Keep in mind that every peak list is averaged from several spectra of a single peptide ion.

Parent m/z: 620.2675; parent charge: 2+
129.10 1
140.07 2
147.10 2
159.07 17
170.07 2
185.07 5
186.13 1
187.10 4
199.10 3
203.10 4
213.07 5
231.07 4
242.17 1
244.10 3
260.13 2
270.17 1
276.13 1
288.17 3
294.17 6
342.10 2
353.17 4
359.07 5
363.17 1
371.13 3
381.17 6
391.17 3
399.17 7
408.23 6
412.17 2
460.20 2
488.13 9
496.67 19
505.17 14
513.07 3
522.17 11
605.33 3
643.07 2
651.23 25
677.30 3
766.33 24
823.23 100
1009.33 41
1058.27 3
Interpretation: ETWGDENNFK
Confidence in the match: secure, 99%
Runners-up: none close
Mods: none
Elemental formula: C54H74N14O20
Calculated monoisotopic mass: 1238.5204 Da
Cleavages seen: 8 of 9
Peaks accounted for:
147.10 y1
294.17 y2
408.23 y3
522.17 y4
651.23 y5
766.33 y6
823.23 y7
412.17 y7^2
1009.33 y8
231.07 b2
129.10 y1-18
276.13 y2-18
391.17 y3-17
213.07 b2-18
399.17 b3-18
203.10 a2
496.67 y8-18^2 or y8-17^2
505.17 y4-17 or y8^2
159.07 W immonium

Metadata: Sample: Rattus norvegicus. Peptide fragmentation: CID. Fragment m/z values are accurate only to about 0.5.